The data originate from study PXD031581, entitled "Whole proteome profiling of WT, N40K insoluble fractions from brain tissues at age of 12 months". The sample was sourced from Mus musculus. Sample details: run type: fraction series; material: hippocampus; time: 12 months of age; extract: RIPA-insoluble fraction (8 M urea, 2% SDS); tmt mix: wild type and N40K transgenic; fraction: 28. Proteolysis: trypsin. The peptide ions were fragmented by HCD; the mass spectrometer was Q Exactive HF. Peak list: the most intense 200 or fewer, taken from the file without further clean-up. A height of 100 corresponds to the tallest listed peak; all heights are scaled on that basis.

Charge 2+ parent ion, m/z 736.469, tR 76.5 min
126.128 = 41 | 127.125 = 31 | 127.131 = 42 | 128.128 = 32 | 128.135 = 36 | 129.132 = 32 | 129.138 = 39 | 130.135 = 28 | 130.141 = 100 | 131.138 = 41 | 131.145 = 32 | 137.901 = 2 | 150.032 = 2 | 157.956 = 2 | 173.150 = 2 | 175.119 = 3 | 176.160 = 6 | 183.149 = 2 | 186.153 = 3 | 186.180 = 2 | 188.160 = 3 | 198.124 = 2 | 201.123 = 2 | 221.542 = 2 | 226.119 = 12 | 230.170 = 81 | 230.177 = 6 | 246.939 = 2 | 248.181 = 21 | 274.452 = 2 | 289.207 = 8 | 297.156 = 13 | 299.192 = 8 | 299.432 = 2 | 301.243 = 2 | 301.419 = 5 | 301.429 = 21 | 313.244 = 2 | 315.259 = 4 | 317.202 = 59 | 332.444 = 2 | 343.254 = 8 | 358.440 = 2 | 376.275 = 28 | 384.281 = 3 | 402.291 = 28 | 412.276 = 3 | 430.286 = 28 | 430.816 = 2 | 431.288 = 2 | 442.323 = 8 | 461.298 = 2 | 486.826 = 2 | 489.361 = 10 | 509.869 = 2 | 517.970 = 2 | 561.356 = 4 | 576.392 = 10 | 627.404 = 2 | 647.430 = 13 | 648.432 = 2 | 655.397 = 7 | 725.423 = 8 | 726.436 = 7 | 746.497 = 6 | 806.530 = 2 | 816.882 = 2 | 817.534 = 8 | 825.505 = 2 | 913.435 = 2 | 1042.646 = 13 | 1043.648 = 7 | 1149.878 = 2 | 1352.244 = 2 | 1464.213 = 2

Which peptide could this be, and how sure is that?
[TMT6plex]-SIPQAVASLK[TMT6plex]
Match probability: 99%
Alternative assignments: none

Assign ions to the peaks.
126.128  reporter
127.125  reporter
127.131  reporter
128.128  reporter
128.135  reporter
129.132  reporter
129.138  reporter
130.135  reporter
130.141  reporter
131.138  reporter
131.145  reporter
198.124  int. PQ-CO
201.123  int. SL
226.119  int. PQ
230.170  whole tag
289.207  a1
297.156  int. PQA
317.202  b1
376.275  y1
402.291  a2
412.276  b2-H2O
430.286  b2
431.288  b2 isotope
489.361  y2
576.392  y3
627.404  a4
647.430  y4
648.432  y4 isotope
655.397  b4
726.436  b5
746.497  y5
817.534  y6
825.505  b6
1042.646  y8
1043.648  y8 isotope

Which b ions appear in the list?
b1, b2, b4, b5 and b6.

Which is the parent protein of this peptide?
1-phosphatidylinositol 3-phosphate 5-kinase (Pikfyve, Q9Z1T6), residues 945 to 954.

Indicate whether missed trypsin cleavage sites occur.
None were missed.